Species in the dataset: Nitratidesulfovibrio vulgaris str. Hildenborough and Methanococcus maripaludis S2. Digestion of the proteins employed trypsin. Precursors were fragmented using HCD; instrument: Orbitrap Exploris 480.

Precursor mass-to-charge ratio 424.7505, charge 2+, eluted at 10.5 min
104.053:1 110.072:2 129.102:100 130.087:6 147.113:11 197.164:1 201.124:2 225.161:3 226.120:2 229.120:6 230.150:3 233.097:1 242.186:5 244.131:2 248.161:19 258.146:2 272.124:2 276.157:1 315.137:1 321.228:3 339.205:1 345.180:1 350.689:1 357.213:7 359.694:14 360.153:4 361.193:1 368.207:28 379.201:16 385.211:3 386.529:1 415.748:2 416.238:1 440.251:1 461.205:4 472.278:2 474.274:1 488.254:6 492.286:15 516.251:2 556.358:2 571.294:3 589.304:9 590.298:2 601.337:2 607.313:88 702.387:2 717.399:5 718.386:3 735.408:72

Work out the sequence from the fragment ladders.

A neutral mass of 847.486 Da follows from the precursor at m/z 424.7505 with charge 2+.

y series, reading in from the C-terminus, initial value water plus a proton (19.018):
y1 147.113: +128.095 = K
y2 248.161: +101.048 = T
y3 379.201: +131.040 = M
y4 492.286: +113.085 = L/I
y5 607.313: +115.027 = D
y6 735.408: +128.095 = K
Spacing between the final y ion and MH+: 113.09 = L/I

b ladder from the N-terminus, baseline proton = 1.007:
b2 242.186: +241.179 = a gap that may be K + L/I (this step gives no order)
b3 357.213: +115.027 = D
b5 601.337: +244.124 = a gap that may be F + P, or L/I + M (this step gives no order)
b6 702.387: +101.050 = T
What remains between the final b ion and the whole peptide (MH+, less water)? 128.10 = K

For the matched peptide, IKDIMTK, the calculated mass is 847.484 Da. Telling L from I takes more than these masses.

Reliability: 0.99
Matched peaks:
* 104.05 = imm. M
* 129.10 = y(1)-H2O
* 130.09 = y(1)-NH3
* 147.11 = y(1)
* 201.12 = internal DI-CO
* 225.16 = b(2)-NH3
* 229.12 = internal DI
* 230.15 = y(2)-H2O
* 233.10 = internal MT
* 242.19 = b(2)
* 244.13 = internal KD
* 248.16 = y(2)
* 339.21 = b(3)-H2O
* 357.21 = b(3)
* 359.69 = y(6)-NH3^2
* 361.19 = y(3)-H2O
* 368.21 = y(6)^2
* 379.20 = y(3)
* 415.75 = p-H2O^2
* 416.24 = p-NH3^2
* 461.21 = internal DIMT
* 474.27 = y(4)-H2O
* 488.25 = internal KDIM
* 492.29 = y(4)
* 589.30 = y(5)-H2O
* 601.34 = b(5)
* 607.31 = y(5)
* 702.39 = b(6)
* 717.40 = y(6)-H2O
* 718.39 = y(6)-NH3
* 735.41 = y(6)